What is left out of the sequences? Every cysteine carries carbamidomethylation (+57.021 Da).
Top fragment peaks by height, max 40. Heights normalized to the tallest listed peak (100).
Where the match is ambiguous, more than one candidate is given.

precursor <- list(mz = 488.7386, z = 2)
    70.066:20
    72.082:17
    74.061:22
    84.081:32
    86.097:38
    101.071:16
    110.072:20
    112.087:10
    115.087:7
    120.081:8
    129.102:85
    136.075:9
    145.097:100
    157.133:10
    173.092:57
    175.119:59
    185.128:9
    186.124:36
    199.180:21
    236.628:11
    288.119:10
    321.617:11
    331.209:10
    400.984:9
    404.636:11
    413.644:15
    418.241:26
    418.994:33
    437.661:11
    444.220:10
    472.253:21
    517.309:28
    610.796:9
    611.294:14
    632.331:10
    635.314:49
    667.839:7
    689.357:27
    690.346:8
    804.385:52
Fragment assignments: 72.082 is imm. V | 74.061 is a1 | 112.087 is imm. R-NH3 | 145.097 is a2 | 173.092 is b2 | 175.119 is y1 | 288.119 is b3 | 331.209 is y3 | 418.241 is y4 | 517.309 is y5 | 632.331 is y6 | 689.357 is y7 | 804.385 is y8
Sequence: TADGDVSVGR
Chance of being right: 99%
Mods: none | Formula: C38H65N13O17 | Calculated monoisotopic mass: 975.4621 Da | Share of listed intensity explained: 45% | Protein: DUF4097 domain-containing protein (FRAAL3217, Q0RKU4) | Protein positions: 98-107 | Protein's organism: Frankia alni | Order taken from the database: T1-A2, V8-G9

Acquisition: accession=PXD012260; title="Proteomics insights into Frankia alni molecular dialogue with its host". The sample was taken from Frankia alni ACN14a. Sample details: strain: ACN14a. Cleaved with trypsin. The instrument in this experiment was Q Exactive.